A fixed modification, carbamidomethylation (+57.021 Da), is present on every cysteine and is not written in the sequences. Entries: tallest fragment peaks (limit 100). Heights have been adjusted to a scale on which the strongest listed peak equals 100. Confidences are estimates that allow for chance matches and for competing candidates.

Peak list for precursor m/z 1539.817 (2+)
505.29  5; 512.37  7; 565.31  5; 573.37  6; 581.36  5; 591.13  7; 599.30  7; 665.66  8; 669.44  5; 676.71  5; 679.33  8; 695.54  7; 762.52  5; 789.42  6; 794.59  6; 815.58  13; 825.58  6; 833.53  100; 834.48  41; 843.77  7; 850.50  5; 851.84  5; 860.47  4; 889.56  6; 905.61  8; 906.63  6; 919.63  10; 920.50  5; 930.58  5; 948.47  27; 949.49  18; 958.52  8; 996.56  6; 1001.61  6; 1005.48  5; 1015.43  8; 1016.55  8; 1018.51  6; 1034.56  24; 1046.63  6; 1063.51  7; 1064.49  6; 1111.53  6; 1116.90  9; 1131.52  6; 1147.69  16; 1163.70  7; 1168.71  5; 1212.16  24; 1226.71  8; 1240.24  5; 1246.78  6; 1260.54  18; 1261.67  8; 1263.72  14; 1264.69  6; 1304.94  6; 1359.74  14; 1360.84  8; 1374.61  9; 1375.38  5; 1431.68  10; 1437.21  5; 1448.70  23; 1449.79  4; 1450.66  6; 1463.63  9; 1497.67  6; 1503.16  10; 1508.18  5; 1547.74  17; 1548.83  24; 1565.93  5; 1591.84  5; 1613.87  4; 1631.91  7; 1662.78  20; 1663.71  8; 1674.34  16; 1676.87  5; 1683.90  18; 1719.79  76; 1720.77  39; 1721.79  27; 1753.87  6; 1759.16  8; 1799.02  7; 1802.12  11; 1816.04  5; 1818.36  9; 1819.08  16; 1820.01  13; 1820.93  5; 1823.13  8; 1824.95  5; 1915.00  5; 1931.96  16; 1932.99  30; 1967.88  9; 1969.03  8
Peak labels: 565.31 b5-H2O, 573.37 y5, 833.53 y7, 834.48 y7 M+1, 860.47 y16^2, 905.61 b8, 906.63 b8 M+1, 948.47 y8, 949.49 y8 M+1, 1034.56 b9, 1063.51 y9, 1064.49 y9 M+1, 1147.69 b10, 1263.72 y11, 1264.69 y11 M+1, 1359.74 b12, 1360.84 b12 M+1, 1374.61 y12-NH3, 1431.68 y13-NH3, 1448.70 y13, 1449.79 y13 M+1, 1547.74 y14, 1613.87 b15-NH3, 1662.78 y15, 1663.71 y15 M+1, 1719.79 y16, 1720.77 y16 M+1, 1799.02 b17-NH3, 1816.04 b17, 1915.00 y18-NH3, 1931.96 y18
Likeliest peptide: NIILEEGK[Label:13C(6)15N(2)]EILVGDVGQTVDDPYATFVK[Label:13C(6)15N(2)] [fairly high, 90%]
Elemental formula: C126[13C]12H220N28[15N]4O46 | Monoisotopic mass: 3077.6143 Da | Share of listed intensity explained: 49% | Bonds covered: 12 of 27 | Observed mass: 3077.619 Da | Residues the ladder does not order: N1-K8, L11-V12, G16-Q17, T18-V19, P22-Y23, A24-K28

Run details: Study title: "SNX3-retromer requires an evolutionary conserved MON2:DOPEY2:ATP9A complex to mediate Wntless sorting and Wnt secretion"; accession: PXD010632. The origin of the sample is Homo sapiens. Experimental condition: strain: RPE-1; material: cell lysate; extract: GFP nanotrap immunoprecipitation; silac channels: GFP (light), GFP-SNX3 (medium), GFP-SNX12 (heavy). Digestion protease: trypsin. Tandem mass spectra were obtained on LTQ Orbitrap Velos by means of CID fragmentation. The fragment scans are low resolution (about ±0.5 m/z).